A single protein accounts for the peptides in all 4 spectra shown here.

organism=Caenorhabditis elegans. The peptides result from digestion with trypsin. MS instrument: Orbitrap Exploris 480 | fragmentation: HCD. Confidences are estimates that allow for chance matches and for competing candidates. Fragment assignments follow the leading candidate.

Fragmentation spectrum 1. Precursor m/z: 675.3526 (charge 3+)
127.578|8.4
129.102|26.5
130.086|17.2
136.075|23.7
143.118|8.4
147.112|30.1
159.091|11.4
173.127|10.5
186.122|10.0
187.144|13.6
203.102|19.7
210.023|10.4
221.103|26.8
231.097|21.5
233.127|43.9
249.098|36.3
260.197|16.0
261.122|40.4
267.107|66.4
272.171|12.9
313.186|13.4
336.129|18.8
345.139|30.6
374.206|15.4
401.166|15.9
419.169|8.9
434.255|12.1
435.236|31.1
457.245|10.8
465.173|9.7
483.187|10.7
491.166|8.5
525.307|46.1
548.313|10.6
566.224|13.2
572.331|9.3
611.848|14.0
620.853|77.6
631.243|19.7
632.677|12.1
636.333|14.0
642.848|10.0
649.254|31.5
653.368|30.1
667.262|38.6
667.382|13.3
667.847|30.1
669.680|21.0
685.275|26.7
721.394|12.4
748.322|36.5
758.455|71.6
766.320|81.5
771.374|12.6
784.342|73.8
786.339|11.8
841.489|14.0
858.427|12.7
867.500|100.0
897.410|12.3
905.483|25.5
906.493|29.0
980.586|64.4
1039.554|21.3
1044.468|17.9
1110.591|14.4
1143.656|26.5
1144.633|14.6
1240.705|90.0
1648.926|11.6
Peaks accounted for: y1 +K = 147.112, y2 +L = 260.197, y4 +HQ = 525.307, y5 +Q = 653.368, y7 +TL = 867.500, y7++ = 434.255, y8 +L = 980.586, y9 +Y = 1143.656, y9++ = 572.331, y10 +P = 1240.705, y10++ = 620.853, b2 +EH = 267.107, b4 +SE = 483.187, b6 +TT = 685.275, b7 +V = 784.342, b9 +PY = 1044.468, y1-H2O = 129.102, y1-NH3 = 130.086, y10-H2O++ = 611.848, b2-H2O = 249.098, b3-H2O = 336.129, b4-H2O = 465.173, b5-H2O = 566.224, b6-H2O = 667.262, p-NH3+++ = 669.680, internal TT = 203.102, internal ET = 231.097, internal PY-CO = 233.127, internal PY = 261.122, internal PYL = 374.206, Imm-Y = 136.075
Candidate: EHSETTVPYLTLQHQLK
Chance of being right: 99%

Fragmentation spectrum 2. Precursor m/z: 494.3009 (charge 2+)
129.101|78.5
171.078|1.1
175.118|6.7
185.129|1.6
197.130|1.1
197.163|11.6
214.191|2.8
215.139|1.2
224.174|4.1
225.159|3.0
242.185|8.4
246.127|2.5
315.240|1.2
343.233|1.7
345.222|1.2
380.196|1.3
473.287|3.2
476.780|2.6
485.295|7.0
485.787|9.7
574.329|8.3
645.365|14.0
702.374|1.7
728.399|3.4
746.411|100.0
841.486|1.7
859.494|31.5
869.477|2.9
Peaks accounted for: y1 +R = 175.118, y3 +AV = 345.222, y5 +TQ = 574.329, y6 +A = 645.365, y7 +T = 746.411, y8 +I = 859.494, b2 +KI = 242.185, b3 +T = 343.233, y7-H2O = 728.399, y8-H2O = 841.486, b2-H2O = 224.174, b2-NH3 = 225.159, a2 = 214.191, a3 = 315.240, p-H2O++ = 485.295, p-NH3++ = 485.787, internal IT-H2O = 197.130, internal IT = 215.139
Candidate: KITATQAVR
Chance of being right: 99%

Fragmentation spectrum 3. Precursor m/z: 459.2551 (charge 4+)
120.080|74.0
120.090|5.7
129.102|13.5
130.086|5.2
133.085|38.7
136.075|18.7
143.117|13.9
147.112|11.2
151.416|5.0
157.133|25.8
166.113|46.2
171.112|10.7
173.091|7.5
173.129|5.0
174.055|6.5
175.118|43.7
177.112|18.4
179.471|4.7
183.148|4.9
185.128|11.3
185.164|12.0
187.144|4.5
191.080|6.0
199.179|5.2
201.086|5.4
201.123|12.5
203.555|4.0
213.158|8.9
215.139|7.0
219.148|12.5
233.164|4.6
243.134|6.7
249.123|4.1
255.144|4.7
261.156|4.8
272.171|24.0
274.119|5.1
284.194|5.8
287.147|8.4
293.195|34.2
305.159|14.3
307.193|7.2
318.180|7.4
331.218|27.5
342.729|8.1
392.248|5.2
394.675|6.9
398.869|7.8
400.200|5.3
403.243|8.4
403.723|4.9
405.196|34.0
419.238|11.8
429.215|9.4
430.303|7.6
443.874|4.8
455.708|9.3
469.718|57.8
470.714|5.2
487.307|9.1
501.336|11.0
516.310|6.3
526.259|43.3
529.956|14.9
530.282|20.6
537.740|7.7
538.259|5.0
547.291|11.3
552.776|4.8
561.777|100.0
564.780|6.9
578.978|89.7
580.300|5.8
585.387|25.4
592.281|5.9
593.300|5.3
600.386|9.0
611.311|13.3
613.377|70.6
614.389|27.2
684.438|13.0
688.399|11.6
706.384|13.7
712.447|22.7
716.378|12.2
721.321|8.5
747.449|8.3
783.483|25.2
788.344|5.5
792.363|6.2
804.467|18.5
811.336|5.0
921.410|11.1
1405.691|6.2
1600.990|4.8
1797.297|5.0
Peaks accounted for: y1 +R = 175.118, y2 +R = 331.218, y2++ = 166.113, y4++ +YD = 305.159, y6++ +AE = 405.196, y7++ +E = 469.718, y8++ +I = 526.259, y9++ +A = 561.777, y10++ +V = 611.311, y12++ +PL = 716.378, y13+++ +R = 529.956, y14+++ +F = 578.978, b3 +VFR = 403.243, b5 +PL = 613.377, b5++ = 307.193, b6 +V = 712.447, b7 +A = 783.483, b7++ = 392.248, y3-NH3 = 429.215, y4-NH3 = 592.281, y5-NH3 = 721.321, y6-NH3 = 792.363, y9-H2O++ = 552.776, a2 = 219.148, a5 = 585.387, internal VA-CO = 143.117, internal AI-CO = 157.133, internal VA = 171.112, internal EA-CO = 173.091, internal AI = 185.128, internal LV-CO = 185.164, internal EA = 201.086, internal LV = 213.158, internal IE-CO = 215.139, internal IE = 243.134, internal LVA = 284.194, Imm-F = 120.080, Imm-Y = 136.075
Candidate: VFRPLVAIEAEYDRR
Chance of being right: 99%

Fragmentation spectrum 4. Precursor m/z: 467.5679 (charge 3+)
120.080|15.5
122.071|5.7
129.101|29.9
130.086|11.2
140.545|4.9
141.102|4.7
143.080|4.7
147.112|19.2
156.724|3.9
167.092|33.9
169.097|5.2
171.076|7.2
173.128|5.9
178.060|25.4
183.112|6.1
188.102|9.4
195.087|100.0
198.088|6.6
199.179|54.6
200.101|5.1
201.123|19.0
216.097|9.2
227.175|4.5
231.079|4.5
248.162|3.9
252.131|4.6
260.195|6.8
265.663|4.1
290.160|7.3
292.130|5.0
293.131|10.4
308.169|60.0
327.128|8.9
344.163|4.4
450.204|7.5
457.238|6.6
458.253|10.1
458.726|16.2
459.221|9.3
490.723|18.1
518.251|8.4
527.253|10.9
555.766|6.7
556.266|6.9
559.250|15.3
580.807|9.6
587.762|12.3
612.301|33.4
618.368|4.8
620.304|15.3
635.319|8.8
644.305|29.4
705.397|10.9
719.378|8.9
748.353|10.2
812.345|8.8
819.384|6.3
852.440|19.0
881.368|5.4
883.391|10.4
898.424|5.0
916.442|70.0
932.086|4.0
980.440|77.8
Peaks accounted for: y1 +K = 147.112, y2 +L = 260.195, y6 = 812.345, y7 +A = 883.391, y8 +P = 980.440, y8++ = 490.723, y9++ +H = 559.250, y10++ +G = 587.762, y11++ +L = 644.305, b2 +LL = 227.175, y1-H2O = 129.101, y1-NH3 = 130.086, y6-CH4SO = 748.353, y7-CH4SO = 819.384, y8-CH4SO = 916.442, y8-CH4SO++ = 458.726, y9-CH4SO++ = 527.253, y10-CH4SO++ = 555.766, y11-CH4SO++ = 612.301, a2 = 199.179, internal LGH = 308.169, y10-CH4SO++ iso1 = 556.266
Candidate: LLGHPAEEM[Oxidation]M[Oxidation]LK
Chance of being right: 99%

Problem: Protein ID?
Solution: Regulator of nonsense transcripts 1 (smg-2, O76512).

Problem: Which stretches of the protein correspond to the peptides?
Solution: KITATQAVR (228-236), VFRPLVAIEAEYDRR (277-291), LLGHPAEEMMLK (420-431), EHSETTVPYLTLQHQLK (525-541).

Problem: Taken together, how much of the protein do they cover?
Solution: The peptides include 53 of the 1069 residues of the protein (5%).